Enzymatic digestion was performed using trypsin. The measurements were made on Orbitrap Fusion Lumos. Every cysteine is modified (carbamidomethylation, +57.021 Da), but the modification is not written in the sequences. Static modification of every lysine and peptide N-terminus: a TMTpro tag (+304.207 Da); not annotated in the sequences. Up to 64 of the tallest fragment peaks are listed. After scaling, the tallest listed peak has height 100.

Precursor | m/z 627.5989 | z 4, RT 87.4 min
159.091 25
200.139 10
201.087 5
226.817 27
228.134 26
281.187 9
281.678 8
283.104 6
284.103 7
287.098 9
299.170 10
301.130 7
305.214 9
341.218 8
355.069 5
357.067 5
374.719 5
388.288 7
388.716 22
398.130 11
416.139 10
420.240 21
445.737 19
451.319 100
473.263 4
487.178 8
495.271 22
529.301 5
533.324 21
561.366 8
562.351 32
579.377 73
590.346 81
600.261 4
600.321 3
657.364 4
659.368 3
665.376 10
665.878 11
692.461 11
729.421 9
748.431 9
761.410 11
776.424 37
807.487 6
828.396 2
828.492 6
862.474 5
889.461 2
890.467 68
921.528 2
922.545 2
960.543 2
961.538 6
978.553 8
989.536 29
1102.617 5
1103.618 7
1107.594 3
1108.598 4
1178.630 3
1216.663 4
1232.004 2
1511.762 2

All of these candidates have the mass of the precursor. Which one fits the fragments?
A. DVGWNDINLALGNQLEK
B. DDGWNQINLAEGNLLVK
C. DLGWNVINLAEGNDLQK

C, DLGWNVINLAEGNDLQK. Matching the b and y ions to the spectrum gives 2 for A, 2 for B and 16 for C.

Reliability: almost certain, 99%
Peak identities: 451.32: y1, 590.35: b3, 579.38: y2, 890.47: b5, 776.42: b4, 562.35: a3, 989.54: b6, 228.13: IN internal, 159.09: Imm-W, 533.32: b2, 420.24: b1, 692.46: y3, 299.17: NLA internal, 200.14: IN-CO internal, 416.14: EGND internal, 748.43: a4, 287.10: GND internal, 305.21: cleaved tag, 978.55: y6, 281.68: y2-NH3²⁺, 561.37: y2-H2O, 341.22: INL internal, 301.13: WN internal, 807.49: y4, 961.54: a6, 862.47: a5, 1102.62: b7, 201.09: AE internal, 1216.66: b8, 1178.63: y8, 1107.59: y7, 921.53: y5, 960.54: y6-H2O